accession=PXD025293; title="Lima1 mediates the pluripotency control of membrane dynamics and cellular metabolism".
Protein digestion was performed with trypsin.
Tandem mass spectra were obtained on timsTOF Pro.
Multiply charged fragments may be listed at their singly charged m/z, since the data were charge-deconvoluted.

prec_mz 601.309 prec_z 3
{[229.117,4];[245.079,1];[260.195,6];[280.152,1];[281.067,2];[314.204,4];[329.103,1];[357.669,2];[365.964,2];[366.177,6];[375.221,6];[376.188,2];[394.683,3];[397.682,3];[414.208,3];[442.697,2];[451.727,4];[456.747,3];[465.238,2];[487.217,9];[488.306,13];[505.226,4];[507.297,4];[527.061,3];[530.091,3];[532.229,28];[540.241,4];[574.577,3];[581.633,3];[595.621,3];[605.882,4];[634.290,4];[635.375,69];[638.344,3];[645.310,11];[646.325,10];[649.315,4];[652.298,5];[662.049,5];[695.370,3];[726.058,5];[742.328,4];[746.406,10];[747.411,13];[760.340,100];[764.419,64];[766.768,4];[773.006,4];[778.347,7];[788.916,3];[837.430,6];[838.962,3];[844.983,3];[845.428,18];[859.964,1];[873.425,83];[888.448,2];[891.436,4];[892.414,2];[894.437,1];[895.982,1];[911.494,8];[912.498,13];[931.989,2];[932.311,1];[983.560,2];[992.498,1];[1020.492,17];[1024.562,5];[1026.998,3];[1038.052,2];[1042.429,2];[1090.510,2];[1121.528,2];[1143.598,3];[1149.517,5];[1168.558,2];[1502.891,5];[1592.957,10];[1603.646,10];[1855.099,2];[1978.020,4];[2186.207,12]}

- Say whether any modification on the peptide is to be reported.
  No, nothing to report.

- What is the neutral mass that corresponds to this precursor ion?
  That works out to 1800.905 Da: (m/z − 1.00728) × 3.

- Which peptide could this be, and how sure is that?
  1. EPWHLDIFEFLDLK [confident, 99%]

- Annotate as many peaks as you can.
  - 260.195: y2
- 375.221: y3
- 488.306: y4
- 635.375: y5
- 764.419: y6
- 911.494: y7
- 1024.562: y8
- 695.370: y11^2+
- 778.347: b6
- 891.436: b7
- 746.406: y6-H2O
- 532.229: b4-H2O
- 645.310: b5-H2O
- 760.340: b6-H2O
- 873.425: b7-H2O
- 1020.492: b8-H2O
- 1149.517: b9-H2O
- 229.117: int. LD
- 366.177: int. HLD
- 376.188: int. DIF
- 505.226: int. DIFE

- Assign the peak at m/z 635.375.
  The peak at m/z 635.375 is y5: the last 5 residues (FLDLK), charge 1+.